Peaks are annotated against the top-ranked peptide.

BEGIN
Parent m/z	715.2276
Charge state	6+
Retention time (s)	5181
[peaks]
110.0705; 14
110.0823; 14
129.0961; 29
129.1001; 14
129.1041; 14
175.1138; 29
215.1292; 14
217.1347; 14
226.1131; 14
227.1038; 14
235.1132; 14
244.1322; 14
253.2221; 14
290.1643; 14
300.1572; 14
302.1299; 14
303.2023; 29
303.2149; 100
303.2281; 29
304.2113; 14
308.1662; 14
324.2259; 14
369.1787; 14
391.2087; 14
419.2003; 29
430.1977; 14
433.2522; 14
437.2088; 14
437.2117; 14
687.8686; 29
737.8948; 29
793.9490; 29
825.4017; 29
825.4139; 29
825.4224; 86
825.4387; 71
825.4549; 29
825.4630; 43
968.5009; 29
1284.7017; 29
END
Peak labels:
- y2 +KR, 303.2149
- y6, 825.4224
- y11++, 687.8686
- y13++ +LV, 793.9490
- b3 +SVD, 302.1299
- b18++, 968.5009
- int(VSG), 244.1322
- int(IDA), 300.1572
- immonium H, 110.0705
Assignment: SVDKPIYNHVSGLIDAPEKIESPPILVIEGLHPFYDKR - 0.60

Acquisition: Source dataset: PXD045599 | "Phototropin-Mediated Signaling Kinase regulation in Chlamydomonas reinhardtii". The sample derives from Chlamydomonas reinhardtii. Phosphoproteomics of Chlamydomonas reinhardtii wild type and phototropin mutant cells to find kinases in the phototropin signaling pathway. Cells were dark acclimated and then exposed to blue light. The peptides result from digestion with trypsin. Tandem mass spectra were obtained on TripleTOF 5600.